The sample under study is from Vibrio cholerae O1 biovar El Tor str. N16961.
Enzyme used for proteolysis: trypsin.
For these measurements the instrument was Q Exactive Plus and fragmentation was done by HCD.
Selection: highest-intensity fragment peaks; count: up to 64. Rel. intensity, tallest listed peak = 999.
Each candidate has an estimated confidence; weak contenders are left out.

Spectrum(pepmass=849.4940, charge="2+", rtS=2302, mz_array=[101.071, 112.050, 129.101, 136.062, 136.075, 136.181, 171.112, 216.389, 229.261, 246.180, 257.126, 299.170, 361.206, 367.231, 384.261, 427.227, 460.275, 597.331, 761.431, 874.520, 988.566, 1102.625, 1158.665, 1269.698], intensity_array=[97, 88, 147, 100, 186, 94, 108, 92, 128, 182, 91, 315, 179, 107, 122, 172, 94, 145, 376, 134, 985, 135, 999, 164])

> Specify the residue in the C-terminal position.
Lysine, symbol K.

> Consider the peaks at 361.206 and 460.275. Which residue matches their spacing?
The match is valine (V): gap 99.069, residue mass 99.068.

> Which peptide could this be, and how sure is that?
LGIGAQGLGGLTTVVDVK, 99%

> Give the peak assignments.
immonium Q at 101.07 | y1-H2O at 129.10 | b2 at 171.11 | y2 at 246.18 | int QGL at 299.17 | y3 at 361.21 | y4 at 460.28 | b7 at 597.33 | y7 at 761.43 | y8 at 874.52 | y10 at 988.57 | y12 at 1158.67 | y13-NH3 at 1269.70